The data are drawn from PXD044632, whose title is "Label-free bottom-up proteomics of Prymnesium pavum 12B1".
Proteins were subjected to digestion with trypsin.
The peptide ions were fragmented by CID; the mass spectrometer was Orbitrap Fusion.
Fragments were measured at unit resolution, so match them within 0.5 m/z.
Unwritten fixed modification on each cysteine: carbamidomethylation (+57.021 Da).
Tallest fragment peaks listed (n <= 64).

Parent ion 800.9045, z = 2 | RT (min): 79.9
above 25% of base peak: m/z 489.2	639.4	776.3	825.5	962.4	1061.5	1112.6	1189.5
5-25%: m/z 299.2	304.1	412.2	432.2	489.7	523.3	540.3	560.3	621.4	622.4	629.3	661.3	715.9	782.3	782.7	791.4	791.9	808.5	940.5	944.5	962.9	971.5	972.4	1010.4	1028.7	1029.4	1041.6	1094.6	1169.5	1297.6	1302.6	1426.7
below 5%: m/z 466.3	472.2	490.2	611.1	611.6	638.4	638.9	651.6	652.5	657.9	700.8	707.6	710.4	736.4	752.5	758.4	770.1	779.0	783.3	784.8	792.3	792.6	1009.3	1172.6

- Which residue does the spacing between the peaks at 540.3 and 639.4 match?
  A gap of 99.1 fits valine (V), residue mass 99.1.

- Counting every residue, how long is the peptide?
  The peptide has 14 residues.

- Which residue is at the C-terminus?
  That is arginine (R).

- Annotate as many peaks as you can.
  {"304.1": "y2", "432.2": "y3", "489.2": "y4", "560.3": "y5", "661.3": "y6", "776.3": "y7", "962.4": "y8", "1061.5": "y9", "1189.5": "y10", "1302.6": "y11", "715.9": "y12^2", "299.2": "b3", "412.2": "b4", "540.3": "b5", "639.4": "b6", "825.5": "b7", "940.5": "b8", "1041.6": "b9", "1112.6": "b10", "1169.5": "b11", "1297.6": "b12", "1426.7": "b13", "472.2": "y4-NH3", "758.4": "y7-H2O", "944.5": "y8-H2O", "1172.6": "y10-NH3", "523.3": "b5-NH3", "621.4": "b6-H2O", "622.4": "b6-NH3", "808.5": "b7-NH3", "1094.6": "b10-H2O", "791.9": "p-H2O^2"}

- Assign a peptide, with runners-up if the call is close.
  AVQLQVWDTAGQER - very strong, 99%